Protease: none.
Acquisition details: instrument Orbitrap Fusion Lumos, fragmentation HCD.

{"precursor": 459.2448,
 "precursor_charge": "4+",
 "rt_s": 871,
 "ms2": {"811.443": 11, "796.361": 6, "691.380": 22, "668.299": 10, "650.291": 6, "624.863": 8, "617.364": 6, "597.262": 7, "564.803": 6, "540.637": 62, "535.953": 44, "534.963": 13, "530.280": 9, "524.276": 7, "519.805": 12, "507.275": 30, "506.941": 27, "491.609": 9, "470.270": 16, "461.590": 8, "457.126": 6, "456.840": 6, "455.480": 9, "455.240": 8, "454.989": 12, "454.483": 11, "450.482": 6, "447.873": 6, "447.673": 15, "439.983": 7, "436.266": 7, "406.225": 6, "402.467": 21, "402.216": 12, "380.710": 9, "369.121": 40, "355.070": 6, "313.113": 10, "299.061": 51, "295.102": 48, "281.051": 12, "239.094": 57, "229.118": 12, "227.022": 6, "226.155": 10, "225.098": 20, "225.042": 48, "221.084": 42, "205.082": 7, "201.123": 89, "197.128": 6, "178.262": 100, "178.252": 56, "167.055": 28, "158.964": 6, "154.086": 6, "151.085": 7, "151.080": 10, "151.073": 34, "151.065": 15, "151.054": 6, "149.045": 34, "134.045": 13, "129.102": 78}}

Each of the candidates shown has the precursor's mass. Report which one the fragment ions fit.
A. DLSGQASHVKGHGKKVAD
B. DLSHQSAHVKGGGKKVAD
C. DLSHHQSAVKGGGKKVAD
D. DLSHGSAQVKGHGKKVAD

D, which is DLSHGSAQVKGHGKKVAD. Matched ions (b and y): 11 for A, 8 for B, 7 for C and 14 for D.

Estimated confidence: 99%
Fragment assignments:
134.045: y1
201.123: a2
205.082: y2
229.118: b2
402.216: y16^4
402.467: y16^4 isotope
406.225: y8^2
454.989: prec-NH3^4
455.240: prec-NH3^4 isotope
470.270: y9^2
506.941: y15^3
507.275: y15^3 isotope
519.805: y10^2
535.953: y16^3
597.262: b6
617.364: y6
650.291: b7-H2O
668.299: b7
691.380: y14^2
796.361: b8
811.443: y8